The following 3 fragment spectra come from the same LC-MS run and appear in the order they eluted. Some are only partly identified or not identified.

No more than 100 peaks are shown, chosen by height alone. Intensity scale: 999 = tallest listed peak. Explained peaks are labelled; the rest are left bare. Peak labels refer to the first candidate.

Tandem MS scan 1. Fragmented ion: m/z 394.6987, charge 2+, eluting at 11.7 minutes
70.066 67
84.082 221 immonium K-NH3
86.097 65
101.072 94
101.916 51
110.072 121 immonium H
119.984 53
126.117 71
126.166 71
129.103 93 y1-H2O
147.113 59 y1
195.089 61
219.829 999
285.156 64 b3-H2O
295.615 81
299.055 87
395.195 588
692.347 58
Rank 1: KSSHSDK (prob. 30%)

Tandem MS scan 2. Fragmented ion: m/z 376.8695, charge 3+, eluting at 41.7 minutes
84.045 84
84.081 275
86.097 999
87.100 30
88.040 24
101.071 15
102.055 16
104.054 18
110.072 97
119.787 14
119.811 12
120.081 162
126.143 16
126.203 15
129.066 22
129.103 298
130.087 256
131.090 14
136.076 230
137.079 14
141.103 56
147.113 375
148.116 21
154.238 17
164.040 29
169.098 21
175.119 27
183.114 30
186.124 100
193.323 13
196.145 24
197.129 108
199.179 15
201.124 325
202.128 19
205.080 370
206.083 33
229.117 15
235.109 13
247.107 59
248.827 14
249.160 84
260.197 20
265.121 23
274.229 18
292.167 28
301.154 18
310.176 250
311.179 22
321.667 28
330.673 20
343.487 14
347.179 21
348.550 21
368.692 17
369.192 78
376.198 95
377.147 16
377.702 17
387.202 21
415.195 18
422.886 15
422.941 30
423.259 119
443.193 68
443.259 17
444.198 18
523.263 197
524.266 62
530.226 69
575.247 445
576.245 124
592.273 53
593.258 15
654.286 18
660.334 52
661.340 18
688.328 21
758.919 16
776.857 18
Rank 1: no peptide assigned

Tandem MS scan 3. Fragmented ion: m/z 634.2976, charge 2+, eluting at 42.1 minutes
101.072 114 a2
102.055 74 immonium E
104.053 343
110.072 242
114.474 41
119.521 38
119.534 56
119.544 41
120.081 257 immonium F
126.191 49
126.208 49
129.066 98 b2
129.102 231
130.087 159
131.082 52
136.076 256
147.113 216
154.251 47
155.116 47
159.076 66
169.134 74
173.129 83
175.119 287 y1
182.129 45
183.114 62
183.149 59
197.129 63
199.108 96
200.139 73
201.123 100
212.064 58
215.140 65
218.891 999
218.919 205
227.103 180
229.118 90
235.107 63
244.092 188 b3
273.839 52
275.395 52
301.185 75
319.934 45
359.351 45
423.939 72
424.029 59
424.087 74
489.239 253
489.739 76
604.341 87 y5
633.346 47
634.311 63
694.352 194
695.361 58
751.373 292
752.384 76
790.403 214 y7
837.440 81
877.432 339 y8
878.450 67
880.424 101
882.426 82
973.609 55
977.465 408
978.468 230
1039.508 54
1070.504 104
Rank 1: GADFSGESTLQR (prob. 85%); else SAMPEGYVQER as its M+1 isotope (prob. 10%)
More than one sequence is compatible with the scan.

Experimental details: Sample species: Drosophila melanogaster. Conditions of this sample: material: flight muscle. The protease here was trypsin. Spectra were recorded on Q Exactive HF using HCD fragmentation.